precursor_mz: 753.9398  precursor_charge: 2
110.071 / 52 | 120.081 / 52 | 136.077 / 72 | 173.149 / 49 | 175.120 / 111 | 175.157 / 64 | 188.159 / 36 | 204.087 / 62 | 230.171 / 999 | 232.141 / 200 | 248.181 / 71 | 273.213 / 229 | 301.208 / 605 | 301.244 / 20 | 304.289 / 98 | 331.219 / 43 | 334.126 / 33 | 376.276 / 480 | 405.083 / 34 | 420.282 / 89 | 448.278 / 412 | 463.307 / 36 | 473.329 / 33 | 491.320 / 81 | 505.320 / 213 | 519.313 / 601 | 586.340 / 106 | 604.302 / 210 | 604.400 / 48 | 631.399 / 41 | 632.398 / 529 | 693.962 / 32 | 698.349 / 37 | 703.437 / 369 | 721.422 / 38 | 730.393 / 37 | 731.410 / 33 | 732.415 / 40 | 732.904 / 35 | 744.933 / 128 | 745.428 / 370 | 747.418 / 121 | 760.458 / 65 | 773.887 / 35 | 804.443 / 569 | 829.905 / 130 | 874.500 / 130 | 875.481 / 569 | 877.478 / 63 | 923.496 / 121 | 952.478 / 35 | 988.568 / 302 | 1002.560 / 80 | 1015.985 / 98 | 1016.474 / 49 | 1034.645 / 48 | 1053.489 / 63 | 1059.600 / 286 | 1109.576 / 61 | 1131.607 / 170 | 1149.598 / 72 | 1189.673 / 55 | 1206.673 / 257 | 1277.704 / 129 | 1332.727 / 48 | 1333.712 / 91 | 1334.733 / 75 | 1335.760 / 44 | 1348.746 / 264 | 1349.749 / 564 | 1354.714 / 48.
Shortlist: {"[+229.1629]-AFAIAGEQNK[+229.1629]": "65%", "[+229.1629]-AFAAIGEQNK[+229.1629]": "10%"}
Observed mass: 1505.865 Da
Marked peaks (first sequence): {"376.276": "y1", "747.418": "y4", "804.443": "y5", "875.481": "y6", "988.568": "y7", "1059.600": "y8", "1206.673": "y9", "301.208": "b1", "448.278": "b2", "519.313": "b3", "632.398": "b4", "703.437": "b5", "760.458": "b6", "1131.607": "b9", "730.393": "y4-NH3", "273.213": "a1", "420.282": "a2", "491.320": "a3", "604.400": "a4", "744.933": "prec-H2O²⁺", "745.428": "prec-NH3²⁺", "120.081": "immonium F", "230.171": "tag ion"}

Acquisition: Species of origin: Rattus norvegicus. Recorded for this sample: material: adenohypophysis; multiplexed conditions: negative control and GnRH (gonadorelin) treated. Digestion was done with trypsin. Mass spectrometer Q Exactive HF, fragmentation HCD.